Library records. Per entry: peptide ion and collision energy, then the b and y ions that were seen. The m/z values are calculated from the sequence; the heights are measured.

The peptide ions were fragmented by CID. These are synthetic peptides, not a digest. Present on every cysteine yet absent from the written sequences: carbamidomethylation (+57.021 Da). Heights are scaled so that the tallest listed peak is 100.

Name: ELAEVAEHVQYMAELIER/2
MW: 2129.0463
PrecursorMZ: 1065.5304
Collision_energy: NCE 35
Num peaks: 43
417.246 13 y3
443.214 6 b4
489.748 6 b9++
530.330 21 y4
542.282 8 b5
576.790 6 y9++
613.319 8 b6
626.324 4 y10++
635.309 4 b11++
659.372 27 y5
694.853 12 y11++
700.829 4 b12++
730.409 31 y6
736.348 8 b13++
742.362 13 b7
759.375 6 y12++
794.893 13 y13++
844.427 21 y14++
857.411 6 b15++
861.450 73 y7
879.421 37 b8
908.949 17 y15++
913.953 8 b16++
944.467 8 y16++
978.489 56 b9
1001.009 23 y17++
1024.513 62 y8
1106.548 23 b10
1152.572 100 y9
1251.640 65 y10
1269.611 25 b11
1388.699 100 y11
1400.651 17 b12
1471.689 10 b13
1517.742 33 y12
1588.779 52 y13
1600.731 12 b14
1687.847 10 y14
1713.815 13 b15
1816.890 2 y15
1826.899 6 b16
1887.927 13 y16
1955.942 6 b17

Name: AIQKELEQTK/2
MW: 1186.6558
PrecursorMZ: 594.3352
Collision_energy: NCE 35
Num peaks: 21
185.128 10 b2
248.160 12 y2
313.187 25 b3
342.208 1 b6++
376.219 30 y3
438.245 3 y7++
441.282 7 b4
470.759 4 b8++
502.275 51 y8++
505.262 36 y4
521.282 4 b9++
558.817 19 y9++
570.325 22 b5
618.346 48 y5
683.409 21 b6
747.388 100 y6
812.451 37 b7
875.483 87 y7
940.510 12 b8
1003.542 36 y8
1041.557 13 b9

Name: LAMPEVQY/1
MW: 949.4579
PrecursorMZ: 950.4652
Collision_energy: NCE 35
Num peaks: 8
310.140 3 y2
409.208 5 y3
542.264 5 b5
635.304 100 y5
641.333 43 b6
766.344 35 y6
769.391 63 b7
837.381 3 y7

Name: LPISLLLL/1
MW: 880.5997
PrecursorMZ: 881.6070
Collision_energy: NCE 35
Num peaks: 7
324.228 3 b3
411.260 6 b4
524.344 26 b5
558.386 2 y5
637.428 100 b6
750.512 92 b7
768.523 8 y7

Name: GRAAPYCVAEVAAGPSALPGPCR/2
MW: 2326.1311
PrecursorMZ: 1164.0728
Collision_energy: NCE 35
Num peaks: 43
356.204 2 b4
432.202 4 y3
489.224 5 y4
586.277 59 y5
587.787 10 b11++
616.320 4 b6
626.827 2 y13++
658.824 1 b13++
699.361 15 y6
735.862 2 b15++
770.398 16 y7
776.351 4 b7
814.896 2 b17++
857.430 6 y8
875.419 11 b8
937.948 4 y18++
946.456 7 b9
954.483 31 y9
986.474 2 y19++
997.002 2 b21++
1011.504 69 y10
1057.511 4 y21++
1075.499 90 b10
1077.017 10 b22++
1082.541 53 y11
1135.562 12 y22++
1153.578 53 y12
1174.567 7 b11
1245.604 16 b12
1252.647 100 y13
1316.642 27 b13
1373.663 25 b14
1381.689 27 y14
1452.726 52 y15
1470.716 4 b15
1551.795 22 y16
1557.748 10 b16
1628.785 23 b17
1711.825 14 y17
1741.869 83 b18
1874.889 2 y18
1895.943 6 b20
1971.942 22 y19

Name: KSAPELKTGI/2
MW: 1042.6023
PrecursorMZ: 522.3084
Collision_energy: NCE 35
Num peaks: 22
189.123 5 y2
216.134 9 b2
257.137 2 b5++
287.171 16 b3
290.171 16 y3
377.727 2 b7++
379.226 19 y7++
384.224 3 b4
414.745 8 y8++
418.266 21 y4
428.250 19 b8++
456.761 36 b9++
513.267 100 b5
531.350 25 y5
626.351 26 b6
660.393 5 y6
754.446 64 b7
757.445 100 y7
828.483 44 y8
855.493 4 b8
912.515 2 b9
915.515 94 y9

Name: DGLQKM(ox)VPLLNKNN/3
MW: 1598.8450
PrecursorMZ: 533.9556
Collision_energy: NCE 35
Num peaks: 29
247.104 2 y2
271.650 1 b5++
286.140 6 b3
301.666 9 y5++
345.168 12 b6++
358.208 1 y6++
375.199 9 y3
394.702 35 b7++
406.735 100 y7++
414.198 7 b4
443.229 36 b8++
456.269 7 y8++
489.242 64 y4
499.771 56 b9++
542.293 11 b5
556.313 55 b10++
593.834 8 y10++
602.326 58 y5
613.334 10 b11++
657.864 20 y11++
677.382 10 b12++
689.329 25 b6
714.406 4 y12++
715.410 40 y6
734.403 37 b13++
742.916 15 y13++
788.397 76 b7
812.462 65 y7
998.534 6 b9

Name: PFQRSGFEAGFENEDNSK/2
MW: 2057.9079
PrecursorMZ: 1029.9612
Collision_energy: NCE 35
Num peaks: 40
348.188 20 y3
373.187 4 b3
463.215 17 y4
529.288 15 b4
539.259 2 b10++
592.257 11 y5
612.793 1 b11++
616.320 9 b5
673.342 8 b6
677.315 2 b12++
706.300 35 y6
734.336 10 b13++
765.821 3 y14++
798.857 4 b14++
820.410 27 b7
835.343 22 y7
843.871 8 y15++
856.371 13 b15++
907.901 9 y16++
913.392 17 b16++
949.453 100 b8
956.908 9 b17++
981.435 15 y17++
982.411 16 y8
1020.490 98 b9
1039.433 11 y9
1077.511 23 b10
1110.470 54 y10
1224.580 39 b11
1239.512 13 y11
1353.622 60 b12
1386.581 3 y12
1443.602 9 y13
1467.665 17 b13
1530.634 12 y14
1596.708 27 b14
1686.735 3 y15
1711.735 68 b15
1825.778 7 b16
1912.810 2 b17

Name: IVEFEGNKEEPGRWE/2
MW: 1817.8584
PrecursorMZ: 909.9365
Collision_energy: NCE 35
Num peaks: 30
342.202 3 b3
489.271 1 b4
490.241 2 y3
515.751 2 y8++
547.262 2 y4
572.773 1 y9++
601.283 4 y10++
618.313 3 b5
644.315 100 y5
665.320 4 b12++
665.805 2 y11++
675.335 2 b6
739.339 36 y12++
743.370 19 b13++
773.358 28 y6
789.378 4 b7
803.860 29 y13++
836.410 19 b14++
853.394 11 y14++
902.400 3 y7
917.473 1 b8
1030.495 12 y8
1046.515 15 b9
1144.538 7 y9
1175.558 46 b10
1201.560 30 y10
1272.611 1 b11
1330.602 11 y11
1477.671 5 y12
1606.713 4 y13

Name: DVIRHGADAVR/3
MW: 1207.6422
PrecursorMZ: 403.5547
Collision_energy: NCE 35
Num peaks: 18
175.119 3 y1
215.103 5 b2
274.187 1 y2
294.659 1 y6++
311.177 8 b5++
339.688 7 b6++
345.224 8 y3
363.188 3 y7++
375.206 8 b7++
432.720 8 b8++
441.239 15 y8++
460.251 12 y4
468.238 3 b9++
484.288 2 b4
497.781 100 y9++
531.289 3 y5
588.310 8 y6
621.347 3 b5

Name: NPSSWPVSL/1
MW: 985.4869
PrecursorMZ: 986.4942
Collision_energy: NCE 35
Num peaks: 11
299.135 2 b3
386.167 7 b4
415.255 95 y4
572.246 77 b5
601.334 77 y5
669.299 9 b6
688.366 16 y6
768.367 74 b7
775.398 14 y7
855.400 84 b8
872.451 100 y8

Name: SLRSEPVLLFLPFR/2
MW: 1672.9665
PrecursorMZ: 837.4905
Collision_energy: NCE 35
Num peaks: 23
357.224 8 b3
419.240 10 y3
441.756 2 b8++
444.257 4 b4
498.298 3 b9++
532.324 6 y4
571.832 2 b10++
573.299 34 b5
679.393 10 y5
737.432 7 y12++
769.420 3 b7
792.477 10 y6
793.974 5 y13++
882.504 8 b8
905.561 8 y7
995.588 10 b9
1004.629 2 y8
1101.682 100 y9
1142.657 14 b10
1230.724 10 y10
1255.741 30 b11
1317.757 27 y11
1499.862 9 b13